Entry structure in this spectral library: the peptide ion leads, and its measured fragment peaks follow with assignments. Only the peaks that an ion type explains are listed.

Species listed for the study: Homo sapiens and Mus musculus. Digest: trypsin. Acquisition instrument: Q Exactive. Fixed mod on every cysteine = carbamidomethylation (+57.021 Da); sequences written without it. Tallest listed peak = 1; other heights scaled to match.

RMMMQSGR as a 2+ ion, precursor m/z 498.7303
101.071; 0.06 "immonium Q"
104.053; 0.05 "immonium M"
112.087; 0.17 "immonium R-NH3"
157.108; 0.09 "y1-H2O"
158.093; 0.20 "y1-NH3"
175.119; 0.23 "y1"
215.113; 0.10 "y2-NH3"
232.141; 0.04 "y2"
288.149; 0.04 "b2"
302.146; 0.08 "y3-NH3"
419.188; 0.09 "b3"
489.719; 0.07 "parent-H2O(2+)"
490.217; 1.00 "parent-NH3(2+)"
522.235; 0.05 "a4"
550.225; 0.09 "b4"
578.276; 0.06 "y5"
678.287; 0.12 "b5"
709.308; 0.15 "y6"
804.321; 0.04 "b7-H2O"
822.341; 0.07 "b7"
840.356; 0.24 "y7"
P(correct): 0.99

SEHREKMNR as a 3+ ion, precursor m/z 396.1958
84.081; 0.18 "immonium K-NH3"
102.055; 0.09 "immonium E"
110.071; 0.14 "immonium H"
112.087; 0.06 "immonium R-NH3"
175.118; 0.08 "y1"
189.087; 0.39 "a2"
217.082; 0.10 "b2"
255.624; 0.09 "b4(2+)"
289.161; 0.11 "y2"
324.171; 0.40 "y7(3+)"
390.192; 0.08 "parent-H2O(3+)"
390.522; 0.10 "parent-NH3(3+)"
417.222; 0.20 "y6(2+)"
420.202; 0.15 "y3"
477.241; 0.17 "y7-NH3(2+)"
485.753; 1.00 "y7(2+)"
550.274; 0.13 "y8(2+)"
P(correct): 0.99

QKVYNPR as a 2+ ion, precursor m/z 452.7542
70.066; 0.24 "immonium P"
72.081; 0.11 "immonium V"
84.045; 0.05 "immonium Q-NH3"
84.081; 0.17 "immonium K-NH3"
101.071; 0.06 "a1"
112.087; 0.06 "immonium R-NH3"
136.076; 0.06 "immonium Y"
175.118; 0.15 "y1"
239.148; 0.38 "b2-H2O"
240.133; 0.36 "b2-NH3"
255.144; 0.11 "y2-NH3"
272.171; 0.34 "y2"
339.201; 0.13 "b3-NH3"
369.188; 0.05 "y3-NH3"
386.213; 0.24 "y3"
388.724; 0.08 "y6(2+)"
443.746; 1.00 "parent-H2O(2+)"
549.276; 0.54 "y4"
648.344; 0.69 "y5"
P(correct): 0.99

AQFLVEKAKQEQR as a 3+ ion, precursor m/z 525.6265
120.081; 0.25 "immonium F"
175.119; 0.24 "y1"
183.076; 0.59 "b2-NH3"
185.165; 0.49 "int. LV-CO"
200.103; 1.00 "b2"
213.159; 0.19 "int. LV"
233.164; 0.25 "int. FL-CO"
261.159; 0.32 "int. FL"
303.177; 0.28 "y2"
347.171; 0.18 "b3"
444.256; 0.29 "b8(2+)"
499.773; 0.19 "y8-H2O(2+)"
508.776; 0.41 "y8(2+)"
558.312; 0.74 "y9(2+)"
560.278; 0.24 "y4"
614.853; 0.85 "y10(2+)"
679.875; 0.11 "y11-NH3(2+)"
743.904; 0.37 "y12-NH3(2+)"
759.409; 0.43 "y6"
887.503; 0.23 "b8"
1016.549; 0.29 "y8"
1115.619; 0.12 "y9"
P(correct): 0.99